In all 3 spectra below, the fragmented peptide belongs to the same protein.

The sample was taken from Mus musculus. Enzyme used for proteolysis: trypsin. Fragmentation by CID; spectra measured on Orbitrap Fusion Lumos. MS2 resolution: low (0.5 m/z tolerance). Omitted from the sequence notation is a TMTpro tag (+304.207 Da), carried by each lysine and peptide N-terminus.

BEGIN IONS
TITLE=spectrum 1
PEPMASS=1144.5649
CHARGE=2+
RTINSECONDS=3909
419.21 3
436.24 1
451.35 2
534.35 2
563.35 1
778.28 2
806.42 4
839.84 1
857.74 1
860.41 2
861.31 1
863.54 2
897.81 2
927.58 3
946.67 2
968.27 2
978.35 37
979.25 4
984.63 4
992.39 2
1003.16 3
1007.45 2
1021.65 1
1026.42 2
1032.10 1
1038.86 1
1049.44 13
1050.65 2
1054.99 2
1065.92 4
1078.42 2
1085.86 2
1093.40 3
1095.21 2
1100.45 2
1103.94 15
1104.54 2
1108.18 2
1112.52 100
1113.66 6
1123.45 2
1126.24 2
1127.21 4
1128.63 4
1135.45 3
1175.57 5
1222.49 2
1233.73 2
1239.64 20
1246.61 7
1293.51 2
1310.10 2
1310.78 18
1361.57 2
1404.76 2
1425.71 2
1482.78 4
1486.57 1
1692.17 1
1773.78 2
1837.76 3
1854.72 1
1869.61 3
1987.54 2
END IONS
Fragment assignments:
mz,ion
419.21,b1
451.35,y1
806.42,b5
927.58,y5
978.35,b7
979.25,b7 13C
1049.44,b8
1128.63,b9-18
1135.45,precursor-18(2+)
1239.64,y8
1293.51,y9-17
1310.78,y9
1361.57,b11
1482.78,y11
1837.76,b15
Peptide candidates: {"NSGGWGDAPSQSNQM[Oxidation]K": "99%"}

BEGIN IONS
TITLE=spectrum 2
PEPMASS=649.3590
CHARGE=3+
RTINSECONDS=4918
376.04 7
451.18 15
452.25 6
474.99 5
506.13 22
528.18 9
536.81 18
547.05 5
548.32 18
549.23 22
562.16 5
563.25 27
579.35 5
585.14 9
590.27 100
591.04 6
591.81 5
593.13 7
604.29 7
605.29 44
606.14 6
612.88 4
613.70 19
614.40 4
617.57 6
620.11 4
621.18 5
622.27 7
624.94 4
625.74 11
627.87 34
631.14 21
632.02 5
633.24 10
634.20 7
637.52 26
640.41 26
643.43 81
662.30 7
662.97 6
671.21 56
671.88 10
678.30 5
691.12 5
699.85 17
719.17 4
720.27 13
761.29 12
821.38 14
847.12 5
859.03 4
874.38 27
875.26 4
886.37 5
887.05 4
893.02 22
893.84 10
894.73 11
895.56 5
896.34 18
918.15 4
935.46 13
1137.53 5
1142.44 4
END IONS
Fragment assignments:
mz,ion
451.18,y1
452.25,y1 13C
506.13,b6(2+)
528.18,y7-17(2+) or y7-18(2+)
536.81,y7(2+)
548.32,y2
562.16,b2
563.25,b7(2+)
605.29,y3 or a3
613.70,b8(2+)
633.24,b3
643.43,precursor-18(3+)
671.21,b9(2+)
699.85,b10(2+)
720.27,y4
761.29,b4
821.38,y5
874.38,b5
875.26,b5 13C
935.46,y6
Peptide candidates: {"EQAQIHNTDGPK": "99%"}

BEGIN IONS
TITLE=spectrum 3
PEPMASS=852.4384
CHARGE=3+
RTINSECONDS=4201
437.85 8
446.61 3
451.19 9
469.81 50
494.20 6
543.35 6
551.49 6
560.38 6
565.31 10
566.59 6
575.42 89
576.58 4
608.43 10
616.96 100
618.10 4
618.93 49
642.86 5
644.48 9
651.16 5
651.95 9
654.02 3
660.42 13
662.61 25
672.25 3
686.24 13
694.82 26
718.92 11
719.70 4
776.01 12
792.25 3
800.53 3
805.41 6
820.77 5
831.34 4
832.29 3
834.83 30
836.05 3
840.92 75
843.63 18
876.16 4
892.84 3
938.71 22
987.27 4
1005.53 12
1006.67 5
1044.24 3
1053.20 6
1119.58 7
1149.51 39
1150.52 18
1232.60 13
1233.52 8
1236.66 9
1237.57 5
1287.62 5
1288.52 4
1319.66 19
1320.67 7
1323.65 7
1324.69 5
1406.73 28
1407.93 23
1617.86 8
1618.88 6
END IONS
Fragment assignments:
mz,ion
451.19,y1
469.81,y5(2+)
565.31,y2
575.42,y7(2+)
616.96,b9(2+)
618.93,y8(2+)
660.42,b10(2+)
662.61,y9(2+)
694.82,b11-18(2+)
718.92,y10(2+)
776.01,y11(2+)
800.53,b13-18(2+)
805.41,b5
876.16,y13(2+)
1005.53,b7
1006.67,b7 13C
1053.20,b17(2+)
1119.58,b8
1149.51,y7
1150.52,y7 13C
1232.60,b9
1233.52,b9 13C
1236.66,y8
1237.57,y8 13C
1319.66,b10
1320.67,b10 13C
1323.65,y9
1324.69,y9 13C
1406.73,b11
1617.86,b13
1618.88,b13 13C
Peptide candidates: {"NGNTNSLNLSSPNPM[Oxidation]ENK": "99%"}

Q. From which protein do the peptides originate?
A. Trinucleotide repeat-containing gene 6B protein (Tnrc6b, Q8BKI2).